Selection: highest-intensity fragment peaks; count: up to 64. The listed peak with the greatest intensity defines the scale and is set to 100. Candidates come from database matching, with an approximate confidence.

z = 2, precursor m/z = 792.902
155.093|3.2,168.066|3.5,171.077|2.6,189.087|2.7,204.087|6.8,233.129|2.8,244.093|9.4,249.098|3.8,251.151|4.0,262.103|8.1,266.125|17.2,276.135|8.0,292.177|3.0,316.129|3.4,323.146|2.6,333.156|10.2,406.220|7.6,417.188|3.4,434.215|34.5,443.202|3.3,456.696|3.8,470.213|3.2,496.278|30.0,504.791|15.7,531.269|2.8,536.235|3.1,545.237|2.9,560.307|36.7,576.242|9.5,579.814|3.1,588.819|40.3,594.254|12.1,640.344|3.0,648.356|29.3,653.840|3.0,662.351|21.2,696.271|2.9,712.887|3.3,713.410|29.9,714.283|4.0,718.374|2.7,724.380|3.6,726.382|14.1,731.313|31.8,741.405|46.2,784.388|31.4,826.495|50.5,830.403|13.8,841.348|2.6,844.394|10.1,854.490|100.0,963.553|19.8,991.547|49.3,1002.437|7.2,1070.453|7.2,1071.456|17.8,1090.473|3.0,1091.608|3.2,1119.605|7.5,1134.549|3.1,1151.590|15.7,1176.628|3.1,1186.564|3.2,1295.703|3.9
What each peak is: 262.10 = y2 +QD; 594.25 = y5 +QGF; 731.31 = y6 +H; 844.39 = y7 +I; 1151.59 = y10 +PPI; 434.22 = b3 +RYN; 531.27 = b4 +P; 741.41 = b6 +PI; 854.49 = b7 +I; 991.55 = b8 +H; 496.28 = b8^2+; 1119.61 = b9 +Q; 560.31 = b9^2+; 1176.63 = b10 +G; 588.82 = b10^2+; 662.35 = b11^2+ +F; 726.38 = b12^2+ +Q; 244.09 = y2-H2O; 576.24 = y5-H2O; 714.28 = y6-NH3; 1134.55 = y10-NH3; 417.19 = b3-NH3; 724.38 = b6-NH3; 579.81 = b10-H2O^2+; 653.84 = b11-NH3^2+; 292.18 = a2; 406.22 = a3; 713.41 = a6; 826.50 = a7; 963.55 = a8; 1091.61 = a9; 784.39 = prec-NH3^2+; 251.15 = IH internal; 266.13 = HQ internal; 276.14 = FQ internal; 323.15 = HQG internal; 333.16 = QGF internal; 470.21 = HQGF internal
What it could be:
* RYNPPIIHQGFQD (secure, 99%)
Modified residues: none | Molecular formula: C72H105N21O20 | Share of listed intensity explained: 81% | Bonds covered: 9 of 12 | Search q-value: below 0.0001 | Protein: C-C motif chemokine 6 (Ccl6, P27784) | Location: 33-45 | Measured neutral mass: 1583.789 Da | Order not fixed by the main ion series: R1-N3, P5-I6

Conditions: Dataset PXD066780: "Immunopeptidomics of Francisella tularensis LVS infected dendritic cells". There was no protease digestion in this experiment. MS/MS acquired on Q Exactive.